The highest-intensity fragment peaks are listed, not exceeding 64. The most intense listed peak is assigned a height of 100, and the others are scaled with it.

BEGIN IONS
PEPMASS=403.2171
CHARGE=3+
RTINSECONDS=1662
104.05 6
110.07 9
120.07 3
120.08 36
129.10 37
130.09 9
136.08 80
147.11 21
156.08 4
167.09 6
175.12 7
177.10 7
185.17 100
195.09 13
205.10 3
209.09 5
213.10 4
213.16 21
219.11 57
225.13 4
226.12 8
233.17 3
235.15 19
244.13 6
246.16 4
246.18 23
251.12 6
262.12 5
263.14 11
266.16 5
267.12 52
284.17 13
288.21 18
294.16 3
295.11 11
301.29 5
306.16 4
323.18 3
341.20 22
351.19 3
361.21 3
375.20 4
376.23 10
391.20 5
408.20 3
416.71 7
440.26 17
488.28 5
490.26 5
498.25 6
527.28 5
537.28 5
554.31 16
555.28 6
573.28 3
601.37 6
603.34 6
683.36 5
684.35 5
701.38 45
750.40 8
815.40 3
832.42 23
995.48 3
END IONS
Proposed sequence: LVYMFNVGHK (confidence 99%)
Modifications: none | Monoisotopic mass: 1206.6219 Da | Backbone bonds with an ion: 8 of 9 | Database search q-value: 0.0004 | Neutral mass: 1206.629 Da
Peak labels:
imm(M)	104.05
imm(H)	110.07
imm(F)	120.08
y1-H2O	129.10
y1-NH3	130.09
imm(Y)	136.08
y1	147.11
internal GH-CO	167.09
a2	185.17
internal GH	195.09
b2	213.16
internal VY-CO	235.15
internal FN	262.12
internal VY	263.14
y2-H2O	266.16
internal YM-CO	267.12
y2	284.17
internal VGH	294.16
internal YM	295.11
y3-H2O	323.18
y3	341.20
y6++	351.19
b3	376.23
y7-NH3++	408.20
y7++	416.71
y4	440.26
y8++	498.25
y5-NH3	537.28
y5	554.31
y6-NH3	684.35
y6	701.38
y7-NH3	815.40
y7	832.42
y8	995.48

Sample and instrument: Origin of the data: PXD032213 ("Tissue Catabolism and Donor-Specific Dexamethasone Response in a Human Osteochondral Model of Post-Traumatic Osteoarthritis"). Sample species: Homo sapiens. Recorded for this sample: material: explant culture medium; clinical group: normal (Collins grade 0-1); treatment: mechanical injury + TNF-alpha/IL-6/sIL-6R; dose: 60% strain impact; 25 ng/mL TNF-alpha + 50 ng/mL IL-6 + 250 ng/mL sIL-6R; time: pooled medium days 3-21; medium: low-glucose phenol red-free DMEM. The proteins were cleaved with trypsin. MS/MS on Q Exactive HF-X, fragmentation by HCD.